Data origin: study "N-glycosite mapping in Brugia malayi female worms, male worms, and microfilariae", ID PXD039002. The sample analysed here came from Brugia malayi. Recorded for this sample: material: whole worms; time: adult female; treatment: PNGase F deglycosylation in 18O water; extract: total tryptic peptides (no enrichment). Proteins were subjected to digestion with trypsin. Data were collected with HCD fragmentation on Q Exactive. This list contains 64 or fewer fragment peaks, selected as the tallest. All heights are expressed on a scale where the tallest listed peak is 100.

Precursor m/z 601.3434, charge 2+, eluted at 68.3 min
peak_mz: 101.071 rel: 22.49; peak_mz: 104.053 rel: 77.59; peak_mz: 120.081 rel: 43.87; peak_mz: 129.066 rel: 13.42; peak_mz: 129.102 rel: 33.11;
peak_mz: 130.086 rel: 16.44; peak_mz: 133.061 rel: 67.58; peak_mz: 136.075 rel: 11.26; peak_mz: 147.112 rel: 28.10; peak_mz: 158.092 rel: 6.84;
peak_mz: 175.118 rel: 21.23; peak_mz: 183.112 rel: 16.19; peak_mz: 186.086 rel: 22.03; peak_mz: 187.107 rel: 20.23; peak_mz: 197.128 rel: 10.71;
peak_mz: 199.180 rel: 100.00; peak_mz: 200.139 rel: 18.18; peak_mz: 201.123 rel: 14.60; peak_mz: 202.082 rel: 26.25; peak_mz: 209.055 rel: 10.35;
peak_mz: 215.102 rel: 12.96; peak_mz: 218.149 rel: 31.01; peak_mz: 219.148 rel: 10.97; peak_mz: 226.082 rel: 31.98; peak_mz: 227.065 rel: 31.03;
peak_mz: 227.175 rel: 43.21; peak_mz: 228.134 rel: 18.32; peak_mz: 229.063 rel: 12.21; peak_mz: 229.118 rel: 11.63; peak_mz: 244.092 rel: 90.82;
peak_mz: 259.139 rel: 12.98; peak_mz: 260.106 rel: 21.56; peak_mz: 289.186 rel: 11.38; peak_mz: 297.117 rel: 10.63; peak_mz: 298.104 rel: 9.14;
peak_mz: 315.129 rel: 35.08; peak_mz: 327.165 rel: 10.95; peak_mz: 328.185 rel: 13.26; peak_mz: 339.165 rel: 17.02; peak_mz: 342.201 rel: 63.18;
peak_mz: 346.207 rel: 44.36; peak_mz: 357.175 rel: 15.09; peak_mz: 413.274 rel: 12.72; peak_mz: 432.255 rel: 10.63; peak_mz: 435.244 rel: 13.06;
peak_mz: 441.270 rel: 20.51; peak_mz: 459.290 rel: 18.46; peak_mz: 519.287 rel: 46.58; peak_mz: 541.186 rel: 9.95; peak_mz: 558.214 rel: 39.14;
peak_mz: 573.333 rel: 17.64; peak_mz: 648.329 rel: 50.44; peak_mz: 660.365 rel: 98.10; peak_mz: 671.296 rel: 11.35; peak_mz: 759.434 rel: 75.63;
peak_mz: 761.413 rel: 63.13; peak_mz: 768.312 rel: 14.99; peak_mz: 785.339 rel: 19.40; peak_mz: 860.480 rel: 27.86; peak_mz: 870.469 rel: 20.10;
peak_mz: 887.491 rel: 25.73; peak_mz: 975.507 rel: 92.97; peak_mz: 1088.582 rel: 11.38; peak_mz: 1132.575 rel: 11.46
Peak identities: 175.118 is y1, 432.255 is y4, 519.287 is y5, 648.329 is y6, 761.413 is y7, 860.480 is y8, 975.507 is y9, 1088.582 is y10, 227.175 is b2, 342.201 is b3, 441.270 is b4, 158.092 is y1-NH3, 259.139 is y2-NH3, 199.180 is a2, 413.274 is a4, 328.185 is internal-LDV
Best hit: ILDVIESGVTR
Confidence in the match: 99%
Modifications: none
Calculated monoisotopic mass: 1200.6714 Da
Precursor mass error: +0.7 ppm
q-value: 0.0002
Organism: Brugia malayi
Probably co-isolated: DQANELNMQVSNLGAAK [z=3] - 147.112 is y1, 218.149 is y2, 244.092 is b2, 289.186 is y3, 315.129 is b3, 346.207 is y4, 459.290 is y5, 558.214 is b5, 573.333 is y6, 660.365 is y7, 671.296 is b6, 759.434 is y8, 785.339 is b7, 887.491 is y9, 1132.575 is y11